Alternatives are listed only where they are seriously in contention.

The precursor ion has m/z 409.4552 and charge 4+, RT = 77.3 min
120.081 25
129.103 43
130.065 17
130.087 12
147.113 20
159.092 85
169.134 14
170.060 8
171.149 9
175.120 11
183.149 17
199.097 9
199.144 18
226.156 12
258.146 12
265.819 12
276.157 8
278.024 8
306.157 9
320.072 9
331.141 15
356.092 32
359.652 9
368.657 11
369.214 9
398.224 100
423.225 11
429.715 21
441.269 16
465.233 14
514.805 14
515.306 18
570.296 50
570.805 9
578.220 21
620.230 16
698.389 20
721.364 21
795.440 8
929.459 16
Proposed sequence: NIHSSDWPKFFEK [99%]
Elemental formula: C77H107N19O21
Explained intensity: 53%
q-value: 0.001
Taxon: Homo sapiens
Peak annotations:
y1 +K 147.11
y2 +E 276.16
y3 +F 423.23
y4 +F 570.30
y5 +K 698.39
y6 +P 795.44
y6^2 398.22
y6^3 265.82
y1-H2O 129.10
y1-NH3 130.09
y2-H2O 258.15
int(PK) 226.16
imm(F) 120.08
imm(W) 159.09

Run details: Organism: Homo sapiens. Sample conditions: strain: LX-2; material: cell lysate; treatment: TGF-β1. For digestion, trypsin was used. Setup: Q Exactive, HCD.